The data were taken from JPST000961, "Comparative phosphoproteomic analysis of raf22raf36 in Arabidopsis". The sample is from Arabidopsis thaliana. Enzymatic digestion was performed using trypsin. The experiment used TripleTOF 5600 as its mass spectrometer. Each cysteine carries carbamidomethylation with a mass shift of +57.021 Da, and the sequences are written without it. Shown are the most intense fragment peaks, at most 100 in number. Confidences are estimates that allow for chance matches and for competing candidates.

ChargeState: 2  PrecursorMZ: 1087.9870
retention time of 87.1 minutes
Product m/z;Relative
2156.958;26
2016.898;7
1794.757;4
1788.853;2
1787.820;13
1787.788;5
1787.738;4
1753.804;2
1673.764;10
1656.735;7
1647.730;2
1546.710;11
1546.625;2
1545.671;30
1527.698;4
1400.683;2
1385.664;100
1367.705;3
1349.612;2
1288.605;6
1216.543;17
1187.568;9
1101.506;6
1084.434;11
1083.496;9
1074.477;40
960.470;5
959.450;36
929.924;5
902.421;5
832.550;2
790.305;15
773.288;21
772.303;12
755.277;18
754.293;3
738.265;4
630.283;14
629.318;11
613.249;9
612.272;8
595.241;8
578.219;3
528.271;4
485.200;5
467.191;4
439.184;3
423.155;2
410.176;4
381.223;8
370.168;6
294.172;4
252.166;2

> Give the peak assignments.
- y5, 629.318
- y8, 902.421
- y9, 959.450
- y10, 1074.477
- y11, 1187.568
- y12, 1288.605
- y13, 1385.664
- y14, 1545.671
- y15, 1673.764
- y16, 1787.788
- y17^2+, 929.924
- y19, 2016.898
- b7, 630.283
- b8, 790.305
- b11, 1101.506
- b12, 1216.543
- b16, 1546.625
- b18, 1794.757
- y14-H2O, 1527.698
- y15-NH3, 1656.735
- b5-H2O, 370.168
- b6-NH3, 485.200
- b7-H2O, 612.272
- b7-NH3, 613.249
- b8-H2O, 772.303
- b8-NH3, 773.288
- b11-H2O, 1083.496

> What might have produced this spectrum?
1. GTGTANQCPTIDGGSETFSFK 99%

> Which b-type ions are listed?
b7, b8, b11, b12, b16 and b18.

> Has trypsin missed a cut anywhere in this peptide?
It has none.

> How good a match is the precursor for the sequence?
Compared with the calculated m/z (1087.9866), the error amounts to +0.4 ppm.

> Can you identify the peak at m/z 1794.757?
m/z 1794.757: b18, the first 18 residues (GTGTANQCPTIDGGSETF), charge 1+.